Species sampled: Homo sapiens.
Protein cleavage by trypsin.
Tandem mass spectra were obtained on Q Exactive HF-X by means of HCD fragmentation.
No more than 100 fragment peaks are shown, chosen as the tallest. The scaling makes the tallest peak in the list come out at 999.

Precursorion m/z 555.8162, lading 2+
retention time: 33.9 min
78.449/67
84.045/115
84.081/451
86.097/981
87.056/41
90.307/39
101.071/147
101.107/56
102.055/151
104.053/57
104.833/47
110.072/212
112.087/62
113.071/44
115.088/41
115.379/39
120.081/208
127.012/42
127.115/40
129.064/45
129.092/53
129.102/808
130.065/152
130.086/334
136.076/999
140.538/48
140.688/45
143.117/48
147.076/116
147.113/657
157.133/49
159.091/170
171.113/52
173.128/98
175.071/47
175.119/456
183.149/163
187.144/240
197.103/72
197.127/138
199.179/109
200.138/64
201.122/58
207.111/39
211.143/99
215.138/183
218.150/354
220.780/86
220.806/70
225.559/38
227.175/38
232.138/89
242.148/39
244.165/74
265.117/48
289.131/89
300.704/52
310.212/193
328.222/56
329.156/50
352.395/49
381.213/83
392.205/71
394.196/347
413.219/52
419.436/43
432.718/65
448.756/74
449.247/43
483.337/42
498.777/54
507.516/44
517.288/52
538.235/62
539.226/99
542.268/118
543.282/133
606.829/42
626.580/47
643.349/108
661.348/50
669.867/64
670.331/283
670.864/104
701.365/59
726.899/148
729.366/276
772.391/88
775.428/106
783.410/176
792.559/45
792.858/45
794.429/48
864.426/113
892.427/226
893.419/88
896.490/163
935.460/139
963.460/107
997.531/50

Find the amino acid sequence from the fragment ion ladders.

Precursor (2+) at m/z 555.8162: neutral mass 1109.618 Da.

The y series is read from the C-terminus and starts from water plus a proton (19.018):
y1 175.119: +156.101 = R
y3 413.219: +238.100 = a gap consistent with H + T
y4 542.268: +129.049 = E
y5 670.331: +128.063 = Q
y6 783.410: +113.079 = L/I
y7 896.490: +113.080 = L/I
y8 997.531: +101.041 = T
Delta mass, final y ion to intact peptide (MH+): 113.09 = L/I

b series (read from the N-terminus; start 1.007, a proton):
b2 215.138: +214.131 = a gap consistent with L/I + T
b3 328.222: +113.084 = L/I

These singly charged ions give only part of the sequence: LTLLQE<gap 238.100>R. Leu and Ile weigh the same, so both are written L.

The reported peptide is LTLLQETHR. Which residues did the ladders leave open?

238.100 Da is TH, whose residues add up to 238.107.
The peptide's calculated mass is 1109.619 Da.

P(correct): 99%
Peak annotations: imm L/I 86.097, y1 175.119, y5 670.331, a2 187.144, imm H 110.072, b3-H2O 310.212, b2 215.138, y6 783.410, y7 896.490, imm E 102.055, imm Q 101.071, b2-H2O 197.127, y4 542.268, imm E-H2O 84.045, y7++ 448.756, y6++ 392.205, imm R-NH3 112.087, b3 328.222, y3 413.219, y8 997.531
Likely interfering peptide: GRDLTWYAK, 2+, precursor 555.29. Ions: y1 147.113, y2 218.150, b3 329.156, y3 381.213, b6 729.366, b7 892.427, b8 963.460